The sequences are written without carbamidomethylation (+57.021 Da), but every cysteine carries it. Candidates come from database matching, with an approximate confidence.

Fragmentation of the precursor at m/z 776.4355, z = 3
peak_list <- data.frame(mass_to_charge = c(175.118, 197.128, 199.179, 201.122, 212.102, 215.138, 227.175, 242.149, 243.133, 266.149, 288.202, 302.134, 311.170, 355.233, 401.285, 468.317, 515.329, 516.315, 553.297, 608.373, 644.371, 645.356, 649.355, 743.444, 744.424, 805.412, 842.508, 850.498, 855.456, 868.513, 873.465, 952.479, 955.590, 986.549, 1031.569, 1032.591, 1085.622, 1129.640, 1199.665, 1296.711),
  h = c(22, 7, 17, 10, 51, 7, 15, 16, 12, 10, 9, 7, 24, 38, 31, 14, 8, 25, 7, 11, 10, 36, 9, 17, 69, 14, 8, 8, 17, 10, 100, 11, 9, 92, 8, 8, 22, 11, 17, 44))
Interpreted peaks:
y1 +R	175.118
y2 +I	288.202
y3 +L	401.285
y4 +D	516.315
y5 +E	645.356
y6 +V	744.424
y7 +E	873.465
y8 +L	986.549
y9 +V	1085.622
y10 +N	1199.665
y11 +P	1296.711
b2 +LL	227.175
b3 +Q	355.233
b4 +I	468.317
b8	868.513
b9 +Y	1031.569
y7-H2O	855.456
b8-H2O	850.498
a2	199.179
int(PN)	212.102
int(LE-CO)	215.138
int(LQ)	242.149
int(LE)	243.133
int(PNV)	311.170
int(PNVLE)	553.297
Peptide candidates:
1. LLQILESAYPNVLEVEDLIR (confidence 99%)
Matched intensity: 83% | Cleavages seen: 15 of 19 | Order not shown by the fragments: L5-A8

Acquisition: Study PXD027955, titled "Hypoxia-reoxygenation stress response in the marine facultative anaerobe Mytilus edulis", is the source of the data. Material from Mytilus edulis was analysed. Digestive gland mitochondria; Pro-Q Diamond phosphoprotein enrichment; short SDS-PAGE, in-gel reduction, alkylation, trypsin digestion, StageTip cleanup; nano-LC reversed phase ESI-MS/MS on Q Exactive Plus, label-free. Protease used: trypsin.